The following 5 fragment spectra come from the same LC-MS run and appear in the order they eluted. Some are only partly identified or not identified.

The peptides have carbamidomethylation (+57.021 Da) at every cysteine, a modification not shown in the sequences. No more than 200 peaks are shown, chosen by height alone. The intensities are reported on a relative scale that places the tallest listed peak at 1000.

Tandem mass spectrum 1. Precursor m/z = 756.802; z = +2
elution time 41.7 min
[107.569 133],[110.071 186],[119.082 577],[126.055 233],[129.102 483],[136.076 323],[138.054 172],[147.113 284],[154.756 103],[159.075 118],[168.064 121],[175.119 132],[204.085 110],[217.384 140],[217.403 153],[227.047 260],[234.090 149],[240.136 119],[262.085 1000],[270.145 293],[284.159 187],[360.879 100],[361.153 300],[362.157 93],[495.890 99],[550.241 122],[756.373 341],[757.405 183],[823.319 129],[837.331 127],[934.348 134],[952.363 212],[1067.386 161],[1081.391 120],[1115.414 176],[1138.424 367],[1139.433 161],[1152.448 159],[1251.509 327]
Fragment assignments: nothing assigned
Candidate sequences: unidentified

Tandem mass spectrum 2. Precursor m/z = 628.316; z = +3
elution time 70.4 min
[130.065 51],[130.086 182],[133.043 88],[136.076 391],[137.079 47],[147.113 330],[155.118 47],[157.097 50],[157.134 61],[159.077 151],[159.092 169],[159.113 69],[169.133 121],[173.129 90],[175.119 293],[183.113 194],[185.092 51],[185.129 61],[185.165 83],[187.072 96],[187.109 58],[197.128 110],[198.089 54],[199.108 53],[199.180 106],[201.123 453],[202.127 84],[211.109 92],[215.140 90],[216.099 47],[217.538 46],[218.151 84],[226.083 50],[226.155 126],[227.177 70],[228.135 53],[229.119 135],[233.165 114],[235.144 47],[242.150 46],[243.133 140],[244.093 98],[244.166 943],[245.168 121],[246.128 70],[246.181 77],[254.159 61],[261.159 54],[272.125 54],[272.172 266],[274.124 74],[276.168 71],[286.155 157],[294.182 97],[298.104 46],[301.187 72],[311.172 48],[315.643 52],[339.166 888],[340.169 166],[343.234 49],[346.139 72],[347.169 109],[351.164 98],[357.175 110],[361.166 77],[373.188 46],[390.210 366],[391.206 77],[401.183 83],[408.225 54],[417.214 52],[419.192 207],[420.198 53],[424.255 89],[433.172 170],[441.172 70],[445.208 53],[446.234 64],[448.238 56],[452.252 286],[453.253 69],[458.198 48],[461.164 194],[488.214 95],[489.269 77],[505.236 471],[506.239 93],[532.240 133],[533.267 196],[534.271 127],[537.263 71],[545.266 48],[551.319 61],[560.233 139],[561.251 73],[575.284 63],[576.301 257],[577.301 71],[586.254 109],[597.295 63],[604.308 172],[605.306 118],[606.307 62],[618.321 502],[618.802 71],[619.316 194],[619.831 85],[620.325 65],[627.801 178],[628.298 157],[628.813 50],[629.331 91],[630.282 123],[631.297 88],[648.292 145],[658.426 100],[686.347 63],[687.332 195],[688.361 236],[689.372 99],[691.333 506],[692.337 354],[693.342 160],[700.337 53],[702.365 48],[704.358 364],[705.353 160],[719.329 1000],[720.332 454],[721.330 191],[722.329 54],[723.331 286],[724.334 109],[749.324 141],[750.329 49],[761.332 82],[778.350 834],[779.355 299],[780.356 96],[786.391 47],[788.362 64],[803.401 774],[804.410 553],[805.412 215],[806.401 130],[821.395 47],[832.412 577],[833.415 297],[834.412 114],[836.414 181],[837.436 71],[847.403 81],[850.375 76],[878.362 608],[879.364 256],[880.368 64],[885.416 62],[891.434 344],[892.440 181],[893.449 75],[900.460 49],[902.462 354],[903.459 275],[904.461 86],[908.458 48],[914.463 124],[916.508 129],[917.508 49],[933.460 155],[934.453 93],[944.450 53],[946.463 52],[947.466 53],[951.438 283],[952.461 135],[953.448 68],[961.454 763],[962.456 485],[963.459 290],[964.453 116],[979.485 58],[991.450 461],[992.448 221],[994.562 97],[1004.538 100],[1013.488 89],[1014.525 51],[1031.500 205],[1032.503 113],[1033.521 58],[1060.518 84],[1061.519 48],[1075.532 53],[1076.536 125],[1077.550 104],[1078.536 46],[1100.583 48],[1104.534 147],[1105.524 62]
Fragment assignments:
175.119 → y1
276.168 → y2
390.210 → y3
505.236 → y4
604.308 → y5
832.412 → y7
719.329 → y12++
201.123 → b2
806.401 → b7
688.361 → b12++
373.188 → y3-NH3
488.214 → y4-NH3
686.347 → y6-NH3
183.113 → b2-H2O
902.462 → b8-H2O
1031.500 → b9-NH3
173.129 → a2
339.166 → int QEV-H2O
357.175 → int QEV
202.127 → b2 iso1
340.169 → int QEV-H2O iso1
506.239 → y4 iso1
833.415 → y7 iso1
834.412 → y7 iso2
903.459 → b8-H2O iso1
904.461 → b8-H2O iso2
1032.503 → b9-NH3 iso1
Candidate sequences:
1. SLNKEHPNQEVVDNTR with an M+3 precursor, probability 0.98
Chemical formula: C77H126N26O29
Theoretical neutral mass: 1878.9184 Da
Intensity explained: 22%

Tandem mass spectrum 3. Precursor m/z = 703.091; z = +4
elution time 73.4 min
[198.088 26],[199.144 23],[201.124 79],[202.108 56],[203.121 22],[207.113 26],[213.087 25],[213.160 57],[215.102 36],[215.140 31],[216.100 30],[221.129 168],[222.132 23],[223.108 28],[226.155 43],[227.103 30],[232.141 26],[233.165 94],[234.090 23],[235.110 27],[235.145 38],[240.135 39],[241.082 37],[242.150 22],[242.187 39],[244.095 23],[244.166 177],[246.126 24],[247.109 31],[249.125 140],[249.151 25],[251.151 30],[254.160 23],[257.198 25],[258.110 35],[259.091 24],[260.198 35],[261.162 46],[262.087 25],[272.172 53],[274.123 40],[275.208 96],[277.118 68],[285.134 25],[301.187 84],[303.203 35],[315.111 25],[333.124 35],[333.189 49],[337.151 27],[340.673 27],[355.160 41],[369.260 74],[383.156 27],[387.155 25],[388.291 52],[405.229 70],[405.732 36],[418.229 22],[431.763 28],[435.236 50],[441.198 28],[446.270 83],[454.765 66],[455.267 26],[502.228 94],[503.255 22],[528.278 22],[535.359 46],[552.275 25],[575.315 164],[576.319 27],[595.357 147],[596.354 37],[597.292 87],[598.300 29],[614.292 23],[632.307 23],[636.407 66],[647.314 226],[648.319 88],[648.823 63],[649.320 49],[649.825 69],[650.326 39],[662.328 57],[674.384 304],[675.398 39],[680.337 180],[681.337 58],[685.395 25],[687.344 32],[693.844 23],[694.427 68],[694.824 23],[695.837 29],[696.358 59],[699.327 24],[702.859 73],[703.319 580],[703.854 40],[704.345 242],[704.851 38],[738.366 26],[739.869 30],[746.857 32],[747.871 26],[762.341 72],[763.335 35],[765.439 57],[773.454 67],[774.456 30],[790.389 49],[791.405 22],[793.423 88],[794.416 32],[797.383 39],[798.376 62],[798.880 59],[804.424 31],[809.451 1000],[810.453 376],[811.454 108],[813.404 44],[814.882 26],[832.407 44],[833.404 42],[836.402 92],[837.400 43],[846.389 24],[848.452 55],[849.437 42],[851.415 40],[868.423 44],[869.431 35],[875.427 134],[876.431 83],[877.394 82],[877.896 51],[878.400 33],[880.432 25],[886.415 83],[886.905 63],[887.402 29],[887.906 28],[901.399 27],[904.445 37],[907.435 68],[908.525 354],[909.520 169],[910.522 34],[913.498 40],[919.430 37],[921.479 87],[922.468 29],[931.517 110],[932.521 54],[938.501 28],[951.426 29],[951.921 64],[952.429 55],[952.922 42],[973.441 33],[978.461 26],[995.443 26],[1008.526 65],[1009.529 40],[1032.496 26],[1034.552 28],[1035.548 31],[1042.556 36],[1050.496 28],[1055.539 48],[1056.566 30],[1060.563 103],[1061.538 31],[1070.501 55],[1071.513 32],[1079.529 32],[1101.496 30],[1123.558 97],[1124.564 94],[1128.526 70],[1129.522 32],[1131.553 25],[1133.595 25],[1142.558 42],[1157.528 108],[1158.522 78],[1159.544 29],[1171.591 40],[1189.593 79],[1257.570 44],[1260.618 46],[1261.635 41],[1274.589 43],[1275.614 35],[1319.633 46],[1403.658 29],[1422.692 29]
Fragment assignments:
232.141 → y2
333.189 → y3
446.270 → y4
575.315 → y5
674.384 → y6
773.454 → y7
931.517 → y9
1060.563 → y10
1189.593 → y11
880.432 → y16++
913.498 → y9-H2O
1042.556 → y10-H2O
1171.591 → y11-H2O
576.319 → y5 iso1
774.456 → y7 iso1
932.521 → y9 iso1
Candidate sequences:
1. EYEM(ox)KLHTEAQ(deam)IQEEGTVVELTGR with an M+2 precursor, probability 0.45
2. EYEM(ox)KLHTEAQIQ(deam)EEGTVVELTGR with an M+2 precursor, probability 0.30
3. EYEM(ox)KLHTEAQIQEEGTVVELTGR with an M+3 precursor, probability 0.15
The extra dalton could be deamidation or an isotope peak.

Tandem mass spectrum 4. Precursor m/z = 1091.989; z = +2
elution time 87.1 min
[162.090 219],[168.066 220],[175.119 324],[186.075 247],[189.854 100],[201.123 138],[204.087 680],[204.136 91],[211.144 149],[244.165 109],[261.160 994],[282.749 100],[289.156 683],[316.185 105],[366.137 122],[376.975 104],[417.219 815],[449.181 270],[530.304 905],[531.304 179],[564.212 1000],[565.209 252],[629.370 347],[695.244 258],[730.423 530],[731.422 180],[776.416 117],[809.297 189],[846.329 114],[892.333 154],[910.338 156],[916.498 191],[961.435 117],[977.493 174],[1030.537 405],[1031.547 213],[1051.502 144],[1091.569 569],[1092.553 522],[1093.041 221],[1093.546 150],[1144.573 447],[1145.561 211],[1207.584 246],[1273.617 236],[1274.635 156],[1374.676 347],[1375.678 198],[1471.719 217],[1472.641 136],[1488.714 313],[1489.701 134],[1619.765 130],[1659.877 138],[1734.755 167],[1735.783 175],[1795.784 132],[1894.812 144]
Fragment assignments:
175.119 → y1
417.219 → y3
530.304 → y4
629.370 → y5
730.423 → y6
916.498 → y7
1030.537 → y9
1144.573 → y10
1273.617 → y11
1374.676 → y12
1488.714 → y13
1619.765 → y14
1734.755 → y15
289.156 → b2
449.181 → b3
564.212 → b4
695.244 → b5
809.297 → b6
910.338 → b7
1894.812 → b16
1471.719 → y13-NH3
892.333 → b7-H2O
261.160 → a2
201.123 → int TV
531.304 → y4 iso1
731.422 → y6 iso1
1031.547 → y9 iso1
1375.678 → y12 iso1
Candidate sequences:
1. (+26)-VYCDMNTENGGWTVIQNR, probability 0.90
Theoretical neutral mass: 2181.9572 Da
Intensity explained: 63%

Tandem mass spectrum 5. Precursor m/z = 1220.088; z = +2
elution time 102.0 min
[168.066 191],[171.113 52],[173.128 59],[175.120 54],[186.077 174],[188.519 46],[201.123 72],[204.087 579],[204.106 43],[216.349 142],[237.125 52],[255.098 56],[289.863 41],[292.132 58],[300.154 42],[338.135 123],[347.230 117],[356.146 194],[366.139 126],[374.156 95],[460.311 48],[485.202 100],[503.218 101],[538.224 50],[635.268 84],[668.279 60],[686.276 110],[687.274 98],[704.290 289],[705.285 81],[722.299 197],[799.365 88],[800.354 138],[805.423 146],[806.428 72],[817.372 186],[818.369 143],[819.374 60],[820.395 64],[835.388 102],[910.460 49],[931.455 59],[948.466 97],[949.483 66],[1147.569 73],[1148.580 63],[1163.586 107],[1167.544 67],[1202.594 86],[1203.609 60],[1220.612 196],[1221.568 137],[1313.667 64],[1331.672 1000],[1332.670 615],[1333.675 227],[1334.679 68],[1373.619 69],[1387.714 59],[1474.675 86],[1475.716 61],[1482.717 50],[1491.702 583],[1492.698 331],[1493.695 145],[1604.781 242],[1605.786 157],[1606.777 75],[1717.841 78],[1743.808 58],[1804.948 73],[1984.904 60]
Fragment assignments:
347.230 → y3
460.311 → y4
805.423 → y7
1147.569 → y11
1331.672 → y13
1491.702 → y14
1604.781 → y15
374.156 → b3
635.268 → b5
722.299 → b6
835.388 → b7
948.466 → b8
1313.667 → y13-H2O
1474.675 → y14-NH3
255.098 → b2-H2O
356.146 → b3-H2O
503.218 → b4-H2O
704.290 → b6-H2O
817.372 → b7-H2O
931.455 → b8-NH3
173.128 → int SL-CO
201.123 → int SL
806.428 → y7 iso1
818.369 → b7-H2O iso1
819.374 → b7-H2O iso2
1148.580 → y11 iso1
1332.670 → y13 iso1
1333.675 → y13 iso2
1334.679 → y13 iso3
1492.698 → y14 iso1
1493.695 → y14 iso2
1605.786 → y15 iso1
1606.777 → y15 iso2
Candidate sequences:
1. (ac)-ETTFNSLLCPSGGEVSEELSLK, probability 0.40
2. none of these, probability 0.60

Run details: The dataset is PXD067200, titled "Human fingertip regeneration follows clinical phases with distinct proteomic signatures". Species sampled: Homo sapiens. The sample: material: wound fluid; clinical group: fingertip amputation wound; treatment: silicone finger cap. Protease for the digest: trypsin. The measurements were made on Q Exactive HF.